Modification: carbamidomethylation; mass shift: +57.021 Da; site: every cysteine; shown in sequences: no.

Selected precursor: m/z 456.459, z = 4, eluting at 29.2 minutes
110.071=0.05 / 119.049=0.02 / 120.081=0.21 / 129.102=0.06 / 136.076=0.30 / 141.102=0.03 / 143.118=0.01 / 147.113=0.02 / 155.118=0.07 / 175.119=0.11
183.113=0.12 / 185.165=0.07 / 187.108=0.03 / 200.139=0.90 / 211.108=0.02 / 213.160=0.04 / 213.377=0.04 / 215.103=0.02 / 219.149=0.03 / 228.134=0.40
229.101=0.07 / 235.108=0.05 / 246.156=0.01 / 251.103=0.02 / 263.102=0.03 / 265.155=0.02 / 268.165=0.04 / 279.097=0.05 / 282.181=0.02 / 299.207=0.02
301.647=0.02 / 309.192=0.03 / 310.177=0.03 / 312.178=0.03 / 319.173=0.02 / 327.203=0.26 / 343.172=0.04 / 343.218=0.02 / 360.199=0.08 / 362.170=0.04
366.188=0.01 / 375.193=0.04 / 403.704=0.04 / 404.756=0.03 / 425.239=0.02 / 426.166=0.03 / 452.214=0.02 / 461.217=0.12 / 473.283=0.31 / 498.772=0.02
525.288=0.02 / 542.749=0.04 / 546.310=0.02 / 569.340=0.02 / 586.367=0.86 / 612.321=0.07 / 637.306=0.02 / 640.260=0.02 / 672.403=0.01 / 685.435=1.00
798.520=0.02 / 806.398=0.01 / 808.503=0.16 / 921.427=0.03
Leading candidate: YDFVDVYN[+0.9840]GHSNVHR (almost certain, 99%)
Calculated monoisotopic mass: 1821.8071 Da
Explained intensity: 20%
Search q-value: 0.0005
Fragment matches: 136.076: imm(Y) | 120.081: imm(F) | 461.217: y8++ | 175.119: y1 | 612.321: y5 | 110.071: imm(H) | 279.097: b2 | 403.704: y7++ | 542.749: y9++ | 375.193: y6++ | 362.170: y9+++ | 426.166: b3 | 312.178: y2 | 921.427: y8 | 452.214: y8-H2O++ | 525.288: y4 | 640.260: b5 | 251.103: a2 | 806.398: y7 | 366.188: y6-H2O++

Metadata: The sample analysed here came from Xenopus laevis. The sample was digested using trypsin. Fragmentation was carried out by HCD, with Q Exactive HF-X as the instrument.